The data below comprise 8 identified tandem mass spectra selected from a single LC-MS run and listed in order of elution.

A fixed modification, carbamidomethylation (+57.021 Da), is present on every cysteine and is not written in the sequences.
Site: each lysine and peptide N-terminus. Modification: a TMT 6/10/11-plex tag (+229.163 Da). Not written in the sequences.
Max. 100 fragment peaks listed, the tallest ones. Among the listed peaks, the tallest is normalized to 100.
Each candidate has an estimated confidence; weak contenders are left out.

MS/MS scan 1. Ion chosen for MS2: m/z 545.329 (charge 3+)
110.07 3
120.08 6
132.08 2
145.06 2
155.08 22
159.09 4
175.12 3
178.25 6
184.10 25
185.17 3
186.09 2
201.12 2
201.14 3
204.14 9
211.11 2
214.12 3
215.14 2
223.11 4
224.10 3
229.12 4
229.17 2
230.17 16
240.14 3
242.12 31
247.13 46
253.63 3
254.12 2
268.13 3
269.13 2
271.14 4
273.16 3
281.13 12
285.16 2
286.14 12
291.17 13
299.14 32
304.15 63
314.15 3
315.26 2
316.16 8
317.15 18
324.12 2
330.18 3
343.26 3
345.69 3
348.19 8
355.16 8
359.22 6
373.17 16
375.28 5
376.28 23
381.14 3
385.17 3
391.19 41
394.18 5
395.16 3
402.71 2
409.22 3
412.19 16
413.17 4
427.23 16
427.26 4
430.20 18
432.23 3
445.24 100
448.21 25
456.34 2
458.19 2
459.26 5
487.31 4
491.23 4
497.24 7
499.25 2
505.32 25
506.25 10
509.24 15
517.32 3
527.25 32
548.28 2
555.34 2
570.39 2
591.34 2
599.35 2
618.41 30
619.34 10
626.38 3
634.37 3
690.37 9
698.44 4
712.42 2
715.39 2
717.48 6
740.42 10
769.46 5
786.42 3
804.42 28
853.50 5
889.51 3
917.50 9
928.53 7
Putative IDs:
  EM(ox)LANLVIEK, secure
PTMs: oxidation on M2; Formula: C67[13C]8H130N14[15N]2O21S; Bond coverage: 9 of 9; Source protein: Uncharacterized protein (Dhaf_3797, B8FRQ3)
Peak identities:
376.28: y1
505.32: y2
618.41: y3
717.48: y4
359.22: b1
506.25: b2
619.34: b3
690.37: b4
804.42: b5
917.50: b6
487.31: y2-H2O
555.34: b3-CH4SO
626.38: b4-CH4SO
740.42: b5-CH4SO
853.50: b6-CH4SO
591.34: a3
889.51: a6
230.17: whole tag

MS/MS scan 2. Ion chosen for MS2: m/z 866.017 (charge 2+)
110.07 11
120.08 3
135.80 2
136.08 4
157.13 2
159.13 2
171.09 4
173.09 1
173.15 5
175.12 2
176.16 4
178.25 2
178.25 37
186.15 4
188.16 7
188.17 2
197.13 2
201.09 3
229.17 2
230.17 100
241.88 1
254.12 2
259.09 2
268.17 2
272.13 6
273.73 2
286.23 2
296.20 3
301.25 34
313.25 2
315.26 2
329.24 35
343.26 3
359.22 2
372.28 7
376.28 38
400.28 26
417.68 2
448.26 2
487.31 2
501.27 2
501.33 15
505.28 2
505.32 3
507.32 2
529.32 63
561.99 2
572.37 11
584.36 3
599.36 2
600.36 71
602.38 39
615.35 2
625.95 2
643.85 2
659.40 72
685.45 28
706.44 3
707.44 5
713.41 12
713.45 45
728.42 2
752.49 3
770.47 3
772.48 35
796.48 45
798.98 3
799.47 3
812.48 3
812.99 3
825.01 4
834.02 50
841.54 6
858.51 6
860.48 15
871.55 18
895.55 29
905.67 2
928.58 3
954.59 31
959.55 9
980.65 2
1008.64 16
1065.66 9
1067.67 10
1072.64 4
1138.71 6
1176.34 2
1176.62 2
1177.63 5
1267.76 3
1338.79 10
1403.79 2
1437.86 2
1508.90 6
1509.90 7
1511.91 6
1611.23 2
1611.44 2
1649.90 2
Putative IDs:
  VAEAIM(ox)VLGPEK, secure
PTMs: oxidation on M6; Formula: C72[13C]8H137N15[15N]2O22S; Bond coverage: 11 of 11; Source protein: Putative cell wall binding repeat 2-containing protein (Dhaf_4506, B8FWK9)
Peak identities:
376.28: y1
505.32: y2
602.38: y3
659.40: y4
772.48: y5
871.55: y6
329.24: b1
400.28: b2
529.32: b3
600.36: b4
713.45: b5
860.48: b6
959.55: b7
1072.64: b8
487.31: y2-H2O
584.36: y3-H2O
954.59: y7-CH4SO
1067.67: y8-CH4SO
1138.71: y9-CH4SO
1267.76: y10-CH4SO
1338.79: y11-CH4SO
796.48: b6-CH4SO
895.55: b7-CH4SO
1008.64: b8-CH4SO
1065.66: b9-CH4SO
301.25: a1
372.28: a2
501.33: a3
572.37: a4
685.45: a5
834.02: precursor-CH4SO 2+
173.09: internal AE-CO
201.09: internal AE
254.12: internal AEA-H2O
268.17: internal LGP
272.13: internal AEA
230.17: whole tag

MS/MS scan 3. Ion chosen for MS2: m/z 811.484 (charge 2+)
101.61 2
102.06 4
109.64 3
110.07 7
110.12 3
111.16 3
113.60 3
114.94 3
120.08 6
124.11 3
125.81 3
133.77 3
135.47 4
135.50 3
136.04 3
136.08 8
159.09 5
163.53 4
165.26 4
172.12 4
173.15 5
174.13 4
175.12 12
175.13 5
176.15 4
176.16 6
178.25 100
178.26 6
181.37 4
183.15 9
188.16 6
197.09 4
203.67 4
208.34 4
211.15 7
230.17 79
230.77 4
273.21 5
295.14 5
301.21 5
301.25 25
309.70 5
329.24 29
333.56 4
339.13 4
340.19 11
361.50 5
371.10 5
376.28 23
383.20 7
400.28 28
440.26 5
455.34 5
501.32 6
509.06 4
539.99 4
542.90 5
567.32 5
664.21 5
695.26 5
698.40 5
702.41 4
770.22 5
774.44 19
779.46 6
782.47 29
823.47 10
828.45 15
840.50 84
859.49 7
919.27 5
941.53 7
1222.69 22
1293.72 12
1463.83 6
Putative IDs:
  VAPLGDPIELNVR, probable
PTMs: only the fixed ones; Formula: C70[13C]4H125N18[15N]O21; Bond coverage: 5 of 12; Source protein: FeoA family protein (Dhaf_3460, B8FQ17)
Peak identities:
175.12: y1
501.32: y4
840.50: y7
1222.69: y11
1293.72: y12
329.24: b1
400.28: b2
782.47: b6
823.47: y7-NH3
301.25: a1
340.19: internal PIE
383.20: internal PLGD
567.32: internal PIELN
102.06: immonium E
230.17: whole tag

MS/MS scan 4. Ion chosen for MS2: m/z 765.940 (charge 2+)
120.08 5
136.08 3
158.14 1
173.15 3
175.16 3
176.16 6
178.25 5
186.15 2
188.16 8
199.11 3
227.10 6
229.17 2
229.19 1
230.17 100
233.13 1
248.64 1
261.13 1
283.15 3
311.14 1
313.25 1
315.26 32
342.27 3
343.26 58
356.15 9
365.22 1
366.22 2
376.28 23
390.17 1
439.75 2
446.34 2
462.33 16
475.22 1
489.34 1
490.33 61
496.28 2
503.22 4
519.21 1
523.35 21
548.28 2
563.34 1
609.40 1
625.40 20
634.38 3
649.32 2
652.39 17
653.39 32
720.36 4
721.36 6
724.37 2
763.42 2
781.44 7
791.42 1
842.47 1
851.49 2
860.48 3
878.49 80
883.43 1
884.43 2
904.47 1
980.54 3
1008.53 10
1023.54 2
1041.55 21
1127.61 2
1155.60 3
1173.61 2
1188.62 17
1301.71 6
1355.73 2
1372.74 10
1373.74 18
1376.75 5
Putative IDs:
  LFYPEEFK, secure
PTMs: only the fixed ones; Formula: C70[13C]8H113N11[15N]2O18; Bond coverage: 7 of 7; Source protein: FMN-binding domain protein (Dhaf_0025, B8FXY9)
Peak identities:
376.28: y1
523.35: y2
652.39: y3
781.44: y4
878.49: y5
439.75: y5 2+
1041.55: y6
1188.62: y7
343.26: b1
490.33: b2
653.39: b3
1008.53: b6
1155.60: b7
634.38: y3-H2O
763.42: y4-H2O
860.48: y5-H2O
1023.54: y6-H2O
315.26: a1
462.33: a2
625.40: a3
980.54: a6
1127.61: a7
199.11: internal PE-CO
227.10: internal PE
233.13: internal YP-CO
261.13: internal YP
283.15: internal FY-CO
311.14: internal FY
356.15: internal PEE
390.17: internal YPE
503.22: internal PEEF
519.21: internal YPEE
120.08: immonium F
136.08: immonium Y
230.17: whole tag

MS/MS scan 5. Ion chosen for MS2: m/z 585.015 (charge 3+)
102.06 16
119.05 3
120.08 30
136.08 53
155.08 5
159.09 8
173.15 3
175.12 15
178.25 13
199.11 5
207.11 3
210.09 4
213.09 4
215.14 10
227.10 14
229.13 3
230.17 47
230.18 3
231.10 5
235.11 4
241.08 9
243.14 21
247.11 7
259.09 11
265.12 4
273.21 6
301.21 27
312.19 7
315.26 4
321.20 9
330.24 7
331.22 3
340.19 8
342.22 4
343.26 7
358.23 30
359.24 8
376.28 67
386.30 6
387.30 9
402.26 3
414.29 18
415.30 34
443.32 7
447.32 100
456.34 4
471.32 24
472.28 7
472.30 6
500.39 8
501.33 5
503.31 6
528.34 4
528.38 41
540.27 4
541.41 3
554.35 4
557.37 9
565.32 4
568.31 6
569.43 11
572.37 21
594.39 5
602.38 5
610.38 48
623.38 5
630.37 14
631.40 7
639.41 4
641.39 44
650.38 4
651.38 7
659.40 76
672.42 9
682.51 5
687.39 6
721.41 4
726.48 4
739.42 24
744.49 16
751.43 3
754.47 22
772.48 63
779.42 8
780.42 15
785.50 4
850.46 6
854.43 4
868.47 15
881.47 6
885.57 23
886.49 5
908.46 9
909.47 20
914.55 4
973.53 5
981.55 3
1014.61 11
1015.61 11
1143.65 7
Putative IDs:
  QITSILEEYAK, secure
PTMs: only the fixed ones; Formula: C74[13C]8H135N15[15N]2O24; Bond coverage: 10 of 10; Source protein: Stage 0 sporulation protein A homolog (Dhaf_2286, B8FSV6)
Peak identities:
376.28: y1
447.32: y2
610.38: y3
739.42: y4
868.47: y5
981.55: y6
358.23: b1
471.32: b2
572.37: b3
659.40: b4
772.48: b5
885.57: b6
1014.61: b7
1143.65: b8
721.41: y4-H2O
850.46: y5-H2O
554.35: b3-H2O
641.39: b4-H2O
754.47: b5-H2O
330.24: a1
443.32: a2
631.40: a4
744.49: a5
207.11: internal YA-CO
215.14: internal IT
231.10: internal EE-CO
235.11: internal YA
241.08: internal EE-H2O
243.14: internal LE
259.09: internal EE
102.06: immonium E
136.08: immonium Y
230.17: whole tag
1015.61: b7 iso1

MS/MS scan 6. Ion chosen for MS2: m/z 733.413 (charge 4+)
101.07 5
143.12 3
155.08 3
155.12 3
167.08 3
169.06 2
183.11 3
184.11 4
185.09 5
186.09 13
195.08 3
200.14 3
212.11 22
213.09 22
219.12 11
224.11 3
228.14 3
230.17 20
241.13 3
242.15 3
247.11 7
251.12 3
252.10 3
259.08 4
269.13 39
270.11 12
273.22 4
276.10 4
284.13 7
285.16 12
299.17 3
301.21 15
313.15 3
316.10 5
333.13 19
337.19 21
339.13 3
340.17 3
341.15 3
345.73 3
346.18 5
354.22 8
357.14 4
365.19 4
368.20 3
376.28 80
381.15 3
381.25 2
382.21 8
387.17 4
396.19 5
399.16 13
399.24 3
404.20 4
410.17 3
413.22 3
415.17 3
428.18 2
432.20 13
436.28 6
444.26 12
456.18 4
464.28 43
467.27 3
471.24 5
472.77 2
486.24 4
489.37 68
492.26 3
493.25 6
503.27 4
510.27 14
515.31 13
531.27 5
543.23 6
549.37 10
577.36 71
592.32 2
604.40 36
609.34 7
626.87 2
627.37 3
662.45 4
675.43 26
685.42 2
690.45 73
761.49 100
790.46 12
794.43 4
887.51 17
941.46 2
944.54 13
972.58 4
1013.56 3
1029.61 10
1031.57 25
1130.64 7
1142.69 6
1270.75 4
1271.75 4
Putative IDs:
  AYILAPNGLQVGQM(ox)VVSGPDADIK, secure
PTMs: oxidation on M14; Formula: C125[13C]8H218N30[15N]2O39S; Bond coverage: 18 of 23; Source protein: Large ribosomal subunit protein uL2 (rplB, B8G1W9)
Peak identities:
376.28: y1
489.37: y2
604.40: y3
675.43: y4
790.46: y5
887.51: y6
444.26: y6 2+
944.54: y7
472.77: y7 2+
1031.57: y8
1130.64: y9
301.21: b1
464.28: b2
577.36: b3
690.45: b4
761.49: b5
972.58: b7
1029.61: b8
1142.69: b9
1270.75: b10
1013.56: y8-H2O
273.22: a1
436.28: a2
549.37: a3
662.45: a4
155.08: internal GP
184.11: internal PN-CO
185.09: internal PD-CO
186.09: internal GQ
200.14: internal QV-CO
212.11: internal PN
213.09: internal PD
219.12: internal M(ox)V-CO
228.14: internal QV
242.15: internal LQ
247.11: internal M(ox)V
269.13: internal PNG
270.11: internal GPD
276.10: internal QM(ox)
284.13: internal PDA
285.16: internal NGL
299.17: internal GLQ
333.13: internal GQM(ox)
340.17: internal APNG
341.15: internal GPDA
346.18: internal M(ox)VV
357.14: internal SGPD
382.21: internal PNGL
399.16: internal PDAD
413.22: internal NGLQ
432.20: internal VGQM(ox)
510.27: internal PNGLQ
609.34: internal PNGLQV
101.07: immonium Q
230.17: whole tag
1271.75: b10 iso1

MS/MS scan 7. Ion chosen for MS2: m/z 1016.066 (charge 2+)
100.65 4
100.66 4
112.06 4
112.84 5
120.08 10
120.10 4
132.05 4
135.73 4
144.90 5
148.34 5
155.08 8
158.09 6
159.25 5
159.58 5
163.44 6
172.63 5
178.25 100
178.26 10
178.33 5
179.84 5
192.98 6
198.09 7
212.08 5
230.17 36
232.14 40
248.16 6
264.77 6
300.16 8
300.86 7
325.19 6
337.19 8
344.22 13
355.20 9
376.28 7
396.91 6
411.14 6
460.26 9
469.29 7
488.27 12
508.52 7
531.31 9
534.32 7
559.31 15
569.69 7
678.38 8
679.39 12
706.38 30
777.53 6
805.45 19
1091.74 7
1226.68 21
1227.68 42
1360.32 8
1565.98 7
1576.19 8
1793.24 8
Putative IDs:
  NSGAFVPGLSLVAEIDGR, probable
PTMs: only the fixed ones; Formula: C87[13C]4H148N23[15N]O28; Bond coverage: 7 of 17; Source protein: GCN5-related N-acetyltransferase (Dhaf_2458, B8FU72)
Peak identities:
232.14: y2
460.26: y4
1226.68: y12
344.22: b1
488.27: b3
559.31: b4
706.38: b5
805.45: b6
158.09: y1-NH3
531.31: a4
678.38: a5
300.16: internal VAE
355.20: internal PGLS
120.08: immonium F
230.17: whole tag

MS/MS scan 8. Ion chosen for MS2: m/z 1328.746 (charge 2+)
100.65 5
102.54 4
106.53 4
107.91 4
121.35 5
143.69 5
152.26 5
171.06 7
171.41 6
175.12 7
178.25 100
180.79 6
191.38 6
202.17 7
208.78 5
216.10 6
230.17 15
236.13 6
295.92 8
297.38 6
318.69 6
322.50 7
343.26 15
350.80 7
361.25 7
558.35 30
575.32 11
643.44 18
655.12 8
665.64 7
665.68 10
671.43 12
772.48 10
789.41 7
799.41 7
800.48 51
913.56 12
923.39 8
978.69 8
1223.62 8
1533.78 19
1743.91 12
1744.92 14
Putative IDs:
  LTNIEIPIPVNFGPAFEGETIR, probable
PTMs: only the fixed ones; Formula: C120[13C]4H195N28[15N]O35; Bond coverage: 9 of 21; Source protein: CO-methylating acetyl-CoA synthase (Dhaf_2797, B8FXA2)
Peak identities:
175.12: y1
575.32: y5
1223.62: y11
1533.78: y14
1743.91: y16
343.26: b1
558.35: b3
671.43: b4
800.48: b5
913.56: b6
643.44: a4
772.48: a5
230.17: whole tag
1744.92: y16 iso1

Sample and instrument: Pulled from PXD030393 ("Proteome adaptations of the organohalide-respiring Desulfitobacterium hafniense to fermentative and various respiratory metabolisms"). The specimen is from Desulfitobacterium hafniense DCB-2. Recorded for this sample: strain: DCB-2; material: cells; extract: OFF-Gel peptide fraction; fraction: 02. Enzyme used for proteolysis: trypsin. Acquisition: HCD on Orbitrap Fusion Lumos.